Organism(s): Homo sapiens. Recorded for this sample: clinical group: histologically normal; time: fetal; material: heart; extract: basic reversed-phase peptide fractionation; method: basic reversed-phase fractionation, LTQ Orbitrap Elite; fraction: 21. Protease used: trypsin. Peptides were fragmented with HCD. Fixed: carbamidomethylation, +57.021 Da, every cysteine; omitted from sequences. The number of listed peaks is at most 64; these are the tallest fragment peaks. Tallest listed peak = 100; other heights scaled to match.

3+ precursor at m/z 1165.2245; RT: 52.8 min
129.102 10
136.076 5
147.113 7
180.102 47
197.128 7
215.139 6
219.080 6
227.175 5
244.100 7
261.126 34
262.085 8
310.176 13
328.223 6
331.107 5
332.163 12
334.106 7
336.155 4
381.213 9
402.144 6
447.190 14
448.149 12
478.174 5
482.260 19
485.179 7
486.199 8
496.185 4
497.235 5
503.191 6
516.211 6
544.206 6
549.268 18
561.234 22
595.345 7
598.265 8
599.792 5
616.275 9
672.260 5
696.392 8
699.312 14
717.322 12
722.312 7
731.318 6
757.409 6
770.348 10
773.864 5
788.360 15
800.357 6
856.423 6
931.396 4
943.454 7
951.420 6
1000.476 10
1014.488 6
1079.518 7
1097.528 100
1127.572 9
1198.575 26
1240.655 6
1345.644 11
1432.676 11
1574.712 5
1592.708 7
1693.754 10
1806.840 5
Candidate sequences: {"IM[+15.9949]ADNPSWDGEKTIIITCSFTPGSCTLTAYK": "99%"}
Modifications: oxidation on M2
Matched intensity: 74%
Bonds covered: 23 of 30
Protein's organism: Homo sapiens
Precursor neutral mass: 3492.652 Da
Explained peaks: 129.10 y1-H2O; 136.08 imm(Y); 147.11 y1; 197.13 b2-CH4SO; 215.14 internal-TI; 219.08 internal-M[+15.9949]A; 227.18 internal-II; 261.13 b2; 262.09 internal-TC; 310.18 y2; 328.22 internal-TII; 332.16 b3; 334.11 internal-M[+15.9949]AD; 336.16 internal-SFT; 381.21 y3; 402.14 internal-PGSC; 447.19 b4; 448.15 internal-M[+15.9949]ADN; 482.26 y4; 486.20 internal-PSWD; 496.19 internal-TCSF; 497.24 b5-CH4SO; 503.19 internal-PGSCT; 544.21 b5-NH3; 549.27 y10++; 561.23 b5; 595.35 y5; 599.79 y11++; 616.28 internal-PGSCTL; 672.26 internal-PSWDGE; 696.39 y6; 722.31 b13-H2O++; 731.32 b13++; 856.42 y7; 931.40 b8; 943.45 y8; 1000.48 y9; 1079.52 y10-H2O; 1097.53 y10; 1198.58 y11; 1345.64 y12; 1432.68 y13; 1574.71 b14; 1592.71 y14; 1693.75 y15; 1806.84 y16